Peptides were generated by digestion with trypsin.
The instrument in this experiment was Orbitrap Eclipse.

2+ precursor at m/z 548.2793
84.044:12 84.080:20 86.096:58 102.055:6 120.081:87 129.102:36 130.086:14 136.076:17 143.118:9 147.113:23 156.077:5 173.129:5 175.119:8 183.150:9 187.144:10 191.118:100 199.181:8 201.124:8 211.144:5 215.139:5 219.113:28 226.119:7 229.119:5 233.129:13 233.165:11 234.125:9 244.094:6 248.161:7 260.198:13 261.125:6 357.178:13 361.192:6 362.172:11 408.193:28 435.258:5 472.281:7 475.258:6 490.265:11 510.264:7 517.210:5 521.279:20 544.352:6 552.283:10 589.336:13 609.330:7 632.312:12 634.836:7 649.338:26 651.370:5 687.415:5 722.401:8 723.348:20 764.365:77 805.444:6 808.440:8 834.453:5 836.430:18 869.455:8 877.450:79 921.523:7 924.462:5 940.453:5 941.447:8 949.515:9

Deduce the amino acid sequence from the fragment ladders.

Neutral mass 1094.544 Da (precursor m/z 548.2793, 2+).

y series, reading in from the C-terminus, initial value water plus a proton (19.018):
y1 147.113: +128.095 = K
y2 248.161: +101.048 = T
y3 408.193: +160.032 = C(+57.02)
y4 521.279: +113.086 = L/I
y5 649.338: +128.059 = Q
y6 764.365: +115.027 = D
y7 877.450: +113.085 = L/I
MH+ exceeds the last y ion by 218.10, corresponding to a gap that may be A + F (this step gives no order)

Reading, N- to C-terminus: <gap 218.10>LDQLC[Carbamidomethyl]TK (unresolved stretches are given as masses). L = Leu or Ile.

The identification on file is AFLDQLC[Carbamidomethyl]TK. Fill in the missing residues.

AF weighs 218.106, for the gap of 218.10.
The whole peptide comes to 1094.543 Da, against 1094.544 measured.

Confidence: firm
Labelled peaks: 84.044 -> imm. Q-NH3; 84.080 -> imm. K-NH3; 86.096 -> imm. L/I; 120.081 -> imm. F; 129.102 -> y1-H2O; 130.086 -> y1-NH3; 147.113 -> y1; 191.118 -> a2; 201.124 -> internal LD-CO; 219.113 -> b2; 229.119 -> internal LD; 244.094 -> internal DQ; 248.161 -> y2; 357.178 -> internal LDQ; 408.193 -> y3; 517.210 -> internal DQLC[Carbamidomethyl]; 521.279 -> y4; 632.312 -> y5-NH3; 649.338 -> y5; 764.365 -> y6; 877.450 -> y7